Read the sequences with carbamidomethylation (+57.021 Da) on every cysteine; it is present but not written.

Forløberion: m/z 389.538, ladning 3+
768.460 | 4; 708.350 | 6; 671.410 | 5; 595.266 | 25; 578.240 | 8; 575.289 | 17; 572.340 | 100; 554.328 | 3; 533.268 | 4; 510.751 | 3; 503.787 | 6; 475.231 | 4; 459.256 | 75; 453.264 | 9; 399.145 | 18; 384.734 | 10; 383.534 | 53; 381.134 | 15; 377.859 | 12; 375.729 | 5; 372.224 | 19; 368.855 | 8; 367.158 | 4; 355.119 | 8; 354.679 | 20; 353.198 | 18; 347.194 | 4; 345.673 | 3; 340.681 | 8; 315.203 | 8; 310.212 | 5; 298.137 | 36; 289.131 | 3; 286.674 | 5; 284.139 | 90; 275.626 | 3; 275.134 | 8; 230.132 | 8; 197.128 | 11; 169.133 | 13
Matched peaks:
y3 +PAK	315.203
y4 +G	372.224
y5 +S	459.256
y5^2	230.132
y6 +L	572.340
y6^2	286.674
y7 +V	671.410
y8 +P	768.460
y8^2	384.734
y9^2 +H	453.264
y10^2 +T	503.787
b3 +CTH	399.145
b5 +PV	595.266
b5^2	298.137
b6 +L	708.350
b6^2	354.679
b9^2 +SGP	475.231
b10^2 +A	510.751
y6-H2O	554.328
y8-H2O^2	375.729
b3-H2O	381.134
b5-H2O^2	289.131
b6-H2O^2	345.673
precursor-H2O^3	383.534
PV-CO internal	169.133
PV internal	197.128
PVL internal	310.212
Match: CTHPVLSGPAK (high, 99%)
Elemental formula: C50H83N15O15S; Calculated monoisotopic mass: 1165.5914 Da; Explained intensity: 71%; Cleavages seen: 10 of 10; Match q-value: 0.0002; From protein: Ribose-phosphate pyrophosphokinase (prs, P65236); Residues: 256-266; Neutral mass: 1165.592 Da; Stretches of unproven order: none

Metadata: Species sampled: Staphylococcus aureus. The sample: strain: USA300 JE2; material: cells; medium: tryptic soy agar with 100 mM MgCl2; time: 24 h growth; extract: streptavidin enrichment of probe-labelled proteins. The protease here was trypsin. Acquisition: CID on LTQ Orbitrap.